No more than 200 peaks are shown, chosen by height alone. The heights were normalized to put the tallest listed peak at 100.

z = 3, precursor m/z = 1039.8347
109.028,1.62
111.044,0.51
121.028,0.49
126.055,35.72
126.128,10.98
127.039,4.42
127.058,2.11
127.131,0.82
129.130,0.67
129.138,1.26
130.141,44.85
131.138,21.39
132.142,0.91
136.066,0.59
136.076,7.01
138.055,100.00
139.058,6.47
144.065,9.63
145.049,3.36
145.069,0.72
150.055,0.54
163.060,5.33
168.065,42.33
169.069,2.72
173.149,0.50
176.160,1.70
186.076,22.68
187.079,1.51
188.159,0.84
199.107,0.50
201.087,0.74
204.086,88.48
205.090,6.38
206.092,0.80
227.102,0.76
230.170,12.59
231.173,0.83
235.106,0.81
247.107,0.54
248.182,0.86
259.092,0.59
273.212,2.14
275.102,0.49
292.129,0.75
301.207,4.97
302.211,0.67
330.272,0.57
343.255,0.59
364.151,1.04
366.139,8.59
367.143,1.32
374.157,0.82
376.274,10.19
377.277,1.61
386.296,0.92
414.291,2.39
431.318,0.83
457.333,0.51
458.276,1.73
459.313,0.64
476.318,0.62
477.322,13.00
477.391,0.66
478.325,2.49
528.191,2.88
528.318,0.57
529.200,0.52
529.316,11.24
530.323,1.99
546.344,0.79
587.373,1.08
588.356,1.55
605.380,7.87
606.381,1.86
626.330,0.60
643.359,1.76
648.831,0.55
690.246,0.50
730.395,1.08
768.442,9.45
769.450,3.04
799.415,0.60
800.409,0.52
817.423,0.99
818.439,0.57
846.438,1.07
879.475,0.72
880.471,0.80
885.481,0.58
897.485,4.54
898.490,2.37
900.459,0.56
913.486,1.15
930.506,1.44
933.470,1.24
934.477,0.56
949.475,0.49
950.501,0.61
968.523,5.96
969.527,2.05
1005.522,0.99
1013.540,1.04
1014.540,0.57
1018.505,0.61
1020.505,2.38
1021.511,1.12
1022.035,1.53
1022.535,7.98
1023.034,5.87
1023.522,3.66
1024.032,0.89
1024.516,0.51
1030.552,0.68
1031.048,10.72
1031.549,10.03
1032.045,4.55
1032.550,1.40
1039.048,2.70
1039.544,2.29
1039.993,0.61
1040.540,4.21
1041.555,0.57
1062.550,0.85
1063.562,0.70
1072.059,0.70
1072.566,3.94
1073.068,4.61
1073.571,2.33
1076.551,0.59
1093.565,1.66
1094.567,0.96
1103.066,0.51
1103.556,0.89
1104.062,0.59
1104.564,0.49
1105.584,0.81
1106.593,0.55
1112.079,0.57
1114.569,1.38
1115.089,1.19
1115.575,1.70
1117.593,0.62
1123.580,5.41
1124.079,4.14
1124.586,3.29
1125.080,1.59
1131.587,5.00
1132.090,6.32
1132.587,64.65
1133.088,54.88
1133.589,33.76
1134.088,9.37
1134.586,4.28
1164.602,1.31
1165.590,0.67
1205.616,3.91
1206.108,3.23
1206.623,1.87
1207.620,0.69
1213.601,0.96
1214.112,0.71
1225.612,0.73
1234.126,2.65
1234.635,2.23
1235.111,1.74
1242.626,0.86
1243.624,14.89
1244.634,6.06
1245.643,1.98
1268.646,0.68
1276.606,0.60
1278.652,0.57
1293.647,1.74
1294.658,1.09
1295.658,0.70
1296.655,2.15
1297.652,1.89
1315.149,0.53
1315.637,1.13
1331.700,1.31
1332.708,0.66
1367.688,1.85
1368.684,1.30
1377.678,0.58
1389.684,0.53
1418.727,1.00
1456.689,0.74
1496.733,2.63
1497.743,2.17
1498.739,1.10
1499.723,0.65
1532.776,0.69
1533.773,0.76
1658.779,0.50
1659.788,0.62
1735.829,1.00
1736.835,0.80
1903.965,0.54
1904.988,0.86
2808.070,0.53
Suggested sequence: (+229.16)-ALDNSSLYAEYQTK(+229.16) plus an N-glycan near 1054 Da; its composition is open, taking the precursor as the M+2 isotope peak, highly likely
Observed mass: 3116.482 Da
Peak assignments: 376.274 = y1+, 477.322 = y2+, 605.380 = y3+, 768.442 = y4+, 897.485 = y5+, 968.523 = y6+, 1131.587 = y7+, 1331.700 = y9+, 1418.727 = y10+, 301.207 = b1+, 414.291 = b2+, 529.316 = b3+, 643.359 = b4+, 730.395 = b5+, 930.506 = b7+, 1093.565 = b8+, 1164.602 = b9+, 1293.647 = b10+, 459.313 = y2-H2O+, 587.373 = y3-H2O+, 588.356 = y3-NH3+, 913.486 = b7-NH3+, 273.212 = a1+, 138.055 = oxonium HexNAc fragment, 144.065 = oxonium HexNAc fragment, 168.065 = oxonium HexNAc-2H2O, 186.076 = oxonium HexNAc-H2O, 204.086 = oxonium HexNAc, 366.139 = oxonium HexHexNAc, 528.191 = oxonium Hex2HexNAc, 1031.048 = Y0++, 1132.587 = Y1++, 1234.126 = Y2++, 201.087 = int AE, 235.106 = int YA, 292.129 = int YQ, 364.151 = int YAE, 136.076 = Y immonium, 230.170 = cleaved tag, 126.128 = reporter, 127.131 = reporter, 129.130 = reporter, 129.138 = reporter, 130.141 = reporter, 131.138 = reporter, 132.142 = reporter isotope, 139.058 = oxonium HexNAc fragment isotope, 145.069 = oxonium HexNAc fragment isotope, 169.069 = oxonium HexNAc-2H2O isotope, 187.079 = oxonium HexNAc-H2O isotope, 205.090 = oxonium HexNAc isotope, 206.092 = oxonium HexNAc 2nd isotope, 231.173 = cleaved tag isotope, 302.211 = b1+ isotope, 367.143 = oxonium HexHexNAc isotope, 377.277 = y1+ isotope, 478.325 = y2+ isotope, 530.323 = b3+ isotope, 606.381 = y3+ isotope, 769.450 = y4+ isotope, 898.490 = y5+ isotope, 969.527 = y6+ isotope, 1031.549 = Y0++ isotope, 1032.045 = Y0++ 2nd isotope, 1032.550 = Y0++ 3rd isotope, 1094.567 = b8+ isotope, 1133.088 = Y1++ isotope, 1133.589 = Y1++ 2nd isotope, 1134.088 = Y1++ 3rd isotope, 1234.635 = Y2++ isotope, 1294.658 = b10+ isotope, 1295.658 = b10+ 2nd isotope, 1332.708 = y9+ isotope

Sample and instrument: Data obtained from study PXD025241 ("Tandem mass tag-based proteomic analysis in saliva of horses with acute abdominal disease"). Species of origin: Equus caballus. Proteins were proteolysed with trypsin. Instrument for these spectra: Q Exactive Plus.